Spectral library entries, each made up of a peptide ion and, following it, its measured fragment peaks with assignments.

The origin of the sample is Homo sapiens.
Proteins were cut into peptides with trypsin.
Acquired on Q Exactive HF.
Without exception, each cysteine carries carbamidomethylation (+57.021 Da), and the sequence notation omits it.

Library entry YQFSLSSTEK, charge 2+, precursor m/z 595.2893
147.04 11
147.11 21 y1
156.11 9
158.09 15
173.13 24
175.12 98
181.06 10
181.10 82
183.15 9
185.16 12
199.18 46
201.12 16
207.11 5
215.14 5
216.10 10
223.11 16
227.18 11
235.11 5
242.15 5
251.15 5
258.08 10
258.14 14 y2-H2O
261.09 10
271.18 39
275.10 24 b2-NH3
276.10 5
276.16 9 y2
280.11 47
288.20 14
292.13 53 b2
308.11 72
376.22 11
377.20 19 y3
393.19 9
418.25 9
421.19 26 b3-H2O
464.24 14 y4
489.30 5
504.29 13
551.27 37 y5
577.30 17
578.28 71
603.34 10
644.37 9
645.37 10
660.36 9
661.37 13
664.35 15 y6
664.46 16
733.37 5 y7-H2O
734.37 13
751.38 40 y7
752.38 13
773.43 13
775.44 22
808.43 9
835.43 25
880.44 9 y8-H2O
895.47 24
898.45 100 y8
946.46 18
963.48 14
988.52 15
1009.48 24 y9-NH3
How sure: 99%

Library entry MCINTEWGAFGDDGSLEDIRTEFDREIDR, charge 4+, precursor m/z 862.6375
149.07 52
159.09 30 Imm-W
175.12 84 y1
201.12 16 internal SL
216.10 30 internal NT
228.13 9 internal IN
244.11 13 internal WG
244.17 18
246.13 22
264.08 20 a2
275.05 11
292.08 100 b2
294.18 10
314.15 27
315.15 14 internal WGA
325.19 10
339.17 10
344.69 26 y5²⁺
345.14 10 internal NTE
385.21 18
388.16 13 internal CIN
405.16 19 b3
514.26 13 y4-H2O
532.28 21 y4
603.31 14
650.99 17 y16³⁺
689.34 16 y17³⁺
689.66 10
704.33 12
716.38 19 y11-H2O²⁺
716.87 15 y11-NH3²⁺
725.37 20 y11²⁺
763.39 12
795.70 18 y20³⁺
803.41 16 y6
819.50 19
819.71 12
838.39 31 y22³⁺
845.47 14
900.42 24 y23³⁺
910.47 21
943.43 15 y24³⁺
947.47 10 y15²⁺
966.97 10 y16-H2O²⁺
975.99 21 y16²⁺
976.47 14
977.45 12
1009.53 22
1015.12 11 y26³⁺
1015.47 15
1015.79 14 b26³⁺
1024.97 12 y17-NH3²⁺
1033.51 10 y17²⁺
1034.51 15
1053.14 14
1110.50 12 y19-H2O²⁺
1119.51 11 y19²⁺
1156.60 23
1163.58 15
1176.54 11
1239.58 10
1248.56 11 y22-NH3²⁺
1257.62 26
1367.67 17
How sure: 99%

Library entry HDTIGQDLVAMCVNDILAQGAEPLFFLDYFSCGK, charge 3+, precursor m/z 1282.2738
183.15 13 internal PL-CO
204.13 11 y2
211.14 14 internal PL
253.09 9 b2
257.12 7 internal AQG
260.11 7 internal CV
303.96 7
329.14 9 internal VND
343.16 10 internal NDI
354.14 8 b3
358.21 11 internal PLF
363.11 9 internal AMC
364.16 15 y3
386.17 8 internal QGAE
451.20 31 y4
467.23 11 b4
489.18 28 internal CVND
490.17 7
525.76 7 b10²⁺
598.26 29 y5
620.21 12
652.30 11 b6
691.25 18
692.25 6
733.40 15
761.33 42 y6
767.33 20 b7
852.42 8 a8
876.35 33 y7
880.42 36 b8
896.44 8
951.49 12 a9
961.47 12 b9-H2O
979.48 99 b9
989.44 32 y8
1032.50 7 b10-H2O
1050.52 54 b10
1136.51 44 y9
1153.55 8
1181.56 49 b11
1183.55 8
1250.58 8
1341.59 17 b12
1396.64 7
1440.67 14 b13
1441.64 9
1493.71 100 y12
1604.72 7
1622.76 22 y13
1669.72 18 b15
1693.79 12 y14
1750.82 37 y15
1782.82 15 b16
1784.79 7
1861.87 11
1862.85 11
1878.89 9 y16
1879.84 7
1895.89 15 b17
1897.84 7
1949.91 15 y17
1966.93 11 b18
1967.90 10
2353.05 7
How sure: 99%

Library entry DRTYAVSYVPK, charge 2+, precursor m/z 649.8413
147.11 17 y1
175.12 2
190.60 1
202.08 2
207.08 5
209.13 1
226.15 20 y2-H2O
244.17 100 y2
275.17 1
315.17 2
320.16 6
331.20 6
343.23 2 y3
350.89 1
401.05 1
586.31 3
607.35 9
706.35 3 b6
707.32 2
775.37 9 b7-H2O
793.38 17 b7
820.41 2
912.50 2
928.46 17
929.45 5
939.47 1
956.24 2
956.45 37 b8
1005.88 1
1027.52 53 a9
1055.51 41 b9
1110.78 1
1227.63 2
1264.10 1
How sure: 99%

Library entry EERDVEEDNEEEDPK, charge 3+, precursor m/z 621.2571
147.11 8 y1
175.12 7
176.03 5
213.08 5
218.27 5
226.15 7 y2-H2O
227.07 6
231.10 6 a2
231.96 5
241.08 6 b2-H2O
244.17 100 y2
246.13 7
259.09 6 b2
259.65 4
289.05 4
319.56 5
354.00 4
399.15 8
488.24 6 y4
512.21 20 b4-H2O
551.24 10
605.28 5
611.28 24 b5-H2O
612.29 6
617.28 9 y5
629.29 10 b5
740.32 6 b6-H2O
754.37 20
758.33 21 b6
825.41 6
855.50 4
860.36 5 y7
887.38 6 b7
970.45 8
1002.39 10 b8
How sure: 99%

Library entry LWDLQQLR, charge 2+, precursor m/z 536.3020
147.11 25
155.08 4
157.10 3
159.09 13 Imm-W
169.13 3
172.11 3
175.12 15 y1
185.16 13
186.09 8
187.09 9
199.18 4
201.12 3
209.13 2
211.14 2
226.16 16
227.18 3
233.16 4
240.14 7
244.17 100
249.16 13
255.15 4
260.20 3
261.16 3
272.18 11 a2
283.14 29
285.15 2
288.20 3 y2
298.21 4
299.06 2
300.17 3 b2
303.99 3
331.24 2
332.20 2
389.22 2
389.94 2
399.22 3
402.21 3
430.21 9
443.23 3
444.32 3
515.30 8
529.30 8
543.29 3
544.32 8 y4
557.41 3
558.40 4
571.39 3
597.30 2
614.33 3
657.41 14 y5
670.46 10
674.36 3
677.36 3
712.41 3
772.43 40 y6
773.42 5
787.43 3
789.45 3
794.46 9
856.56 4
858.51 3
958.50 5 y7
971.59 12
974.53 5
How sure: 99%